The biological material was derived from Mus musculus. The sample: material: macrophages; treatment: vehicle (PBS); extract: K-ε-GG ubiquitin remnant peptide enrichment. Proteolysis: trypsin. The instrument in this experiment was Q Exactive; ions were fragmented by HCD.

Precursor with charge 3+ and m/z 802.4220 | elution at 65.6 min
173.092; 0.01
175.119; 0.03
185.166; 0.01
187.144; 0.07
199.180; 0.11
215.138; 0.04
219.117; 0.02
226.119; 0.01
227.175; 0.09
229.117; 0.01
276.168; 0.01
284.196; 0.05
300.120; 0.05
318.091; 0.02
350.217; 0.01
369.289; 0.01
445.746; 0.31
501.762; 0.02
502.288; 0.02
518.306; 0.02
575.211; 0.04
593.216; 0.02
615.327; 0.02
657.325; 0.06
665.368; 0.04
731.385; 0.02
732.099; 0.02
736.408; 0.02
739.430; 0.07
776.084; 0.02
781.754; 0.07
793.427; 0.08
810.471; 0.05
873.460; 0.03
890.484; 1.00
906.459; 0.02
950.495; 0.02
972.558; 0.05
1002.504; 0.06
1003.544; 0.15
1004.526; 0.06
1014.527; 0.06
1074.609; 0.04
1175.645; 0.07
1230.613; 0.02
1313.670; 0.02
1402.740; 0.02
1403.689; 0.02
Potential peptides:
#1 IIGLDQVAGM(ox)SETALPGAFK(gg)TR | 0.99
Elemental formula: C104H173N29O34S; Theoretical neutral mass: 2404.2420 Da; Precursor mass error: +0.9 ppm; Intensity explained: 71%; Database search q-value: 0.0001; Protein: Myosin-9 (Myh9, Q8VDD5); Position in protein: 618-639; Precursor neutral mass: 2404.244 Da; Residues the ladder does not order: L4-V7, G9-M10, S11-E12
Ion assignments: {"173.092": "internal-TA", "175.119": "y1", "199.180": "a2", "226.119": "internal-PGA", "227.175": "b2", "229.117": "internal-LD", "276.168": "y2", "284.196": "b3", "445.746": "y7^2", "502.288": "y8^2", "518.306": "y3", "615.327": "internal-PGAFK(gg)", "665.368": "y4", "736.408": "y5", "739.430": "b7", "793.427": "y6", "810.471": "b8", "873.460": "y7-NH3", "890.484": "y7", "1014.527": "b10", "1074.609": "y9", "1175.645": "y10", "1230.613": "b12"}